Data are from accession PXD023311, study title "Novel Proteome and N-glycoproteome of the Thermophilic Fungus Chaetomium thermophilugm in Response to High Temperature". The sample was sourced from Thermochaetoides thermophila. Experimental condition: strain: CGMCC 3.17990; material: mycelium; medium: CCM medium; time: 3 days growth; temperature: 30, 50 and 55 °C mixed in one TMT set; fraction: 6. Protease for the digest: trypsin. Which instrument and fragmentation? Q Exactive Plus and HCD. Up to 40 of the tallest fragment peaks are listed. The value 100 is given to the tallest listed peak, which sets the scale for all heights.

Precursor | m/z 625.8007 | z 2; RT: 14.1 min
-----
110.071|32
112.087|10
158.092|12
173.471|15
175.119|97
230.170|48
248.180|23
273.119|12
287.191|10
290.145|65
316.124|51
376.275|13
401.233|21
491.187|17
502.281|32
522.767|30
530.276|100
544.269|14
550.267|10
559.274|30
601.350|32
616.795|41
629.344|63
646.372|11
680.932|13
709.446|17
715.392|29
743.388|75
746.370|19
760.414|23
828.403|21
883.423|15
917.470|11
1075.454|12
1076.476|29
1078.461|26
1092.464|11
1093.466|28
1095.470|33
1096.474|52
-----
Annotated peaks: {"y1": 175.119, "y2": 290.145, "b1": 287.191, "b2": 401.233, "b3": 530.276, "b4": 629.344, "b5": 743.388, "b7": 1076.476, "y1-NH3": 158.092, "y2-NH3": 273.119, "y3-NH3": 491.187, "a3": 502.281, "a4": 601.350, "a5": 715.392, "parent-H2O++": 616.795, "imm. R-NH3": 112.087, "cleaved tag": 230.170}
Top hit: [+229.1629]-GNEVNW[+31.9898]DR
Assignment confidence: 90%
Other candidates: none in contention
Theoretical neutral mass: 1249.5890 Da; Backbone bonds with an ion: 7 of 7; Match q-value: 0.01; Organism: Chaetomium thermophilum; Residues whose order the peaks leave open: none